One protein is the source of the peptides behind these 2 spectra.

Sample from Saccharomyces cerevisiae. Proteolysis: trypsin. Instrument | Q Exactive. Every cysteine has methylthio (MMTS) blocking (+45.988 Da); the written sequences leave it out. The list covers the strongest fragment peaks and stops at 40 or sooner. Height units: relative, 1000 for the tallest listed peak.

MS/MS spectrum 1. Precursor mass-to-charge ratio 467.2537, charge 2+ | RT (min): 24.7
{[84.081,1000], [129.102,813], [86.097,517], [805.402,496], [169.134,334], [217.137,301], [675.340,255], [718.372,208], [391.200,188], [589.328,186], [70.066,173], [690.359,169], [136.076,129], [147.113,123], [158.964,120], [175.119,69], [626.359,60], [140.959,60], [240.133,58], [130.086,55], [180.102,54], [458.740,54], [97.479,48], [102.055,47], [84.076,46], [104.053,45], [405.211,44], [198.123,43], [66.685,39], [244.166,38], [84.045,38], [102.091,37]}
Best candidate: KSELATER (0.99)
What each peak is: y(1) +R at 175.119, y(3) +TE at 405.211, y(5) +LA at 589.328, y(6) +E at 718.372, y(7) +S at 805.402, b(2)-H2O at 198.123, prec-NH3^2 at 458.740, immonium E-H2O at 84.045, immonium K-NH3 at 84.081, immonium L/I at 86.097, immonium E at 102.055

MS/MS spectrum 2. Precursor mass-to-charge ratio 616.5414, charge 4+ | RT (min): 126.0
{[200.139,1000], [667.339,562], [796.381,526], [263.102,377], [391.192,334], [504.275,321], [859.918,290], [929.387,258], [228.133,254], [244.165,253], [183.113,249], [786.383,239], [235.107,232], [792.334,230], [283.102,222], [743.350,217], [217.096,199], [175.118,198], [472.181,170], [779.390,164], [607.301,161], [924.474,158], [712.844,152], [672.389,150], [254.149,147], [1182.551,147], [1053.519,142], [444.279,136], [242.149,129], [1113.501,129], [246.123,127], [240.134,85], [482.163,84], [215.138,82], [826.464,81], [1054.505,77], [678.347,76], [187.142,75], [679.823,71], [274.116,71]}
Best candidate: NLEDSWFFNKEEKEYISER (0.99)
What each peak is: y(1) +R at 175.118, y(3) +SE at 391.192, y(4) +I at 504.275, y(5) +Y at 667.339, y(6) +E at 796.381, y(7) +K at 924.474, y(8) +E at 1053.519, y(9) +E at 1182.551, y(11)^2 +NK at 712.844, y(12)^2 +F at 786.383, y(13)^2 +F at 859.918, b(2) +NL at 228.133, a(2) at 200.139, int(SW-CO) at 246.123, int(SW) at 274.116

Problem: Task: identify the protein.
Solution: High-affinity nicotinic acid transporter (TNA1, P53322).

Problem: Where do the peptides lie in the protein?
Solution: KSELATER (54-61), NLEDSWFFNKEEKEYISER (274-292).

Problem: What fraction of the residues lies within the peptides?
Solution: 27 of 534 residues covered (5%).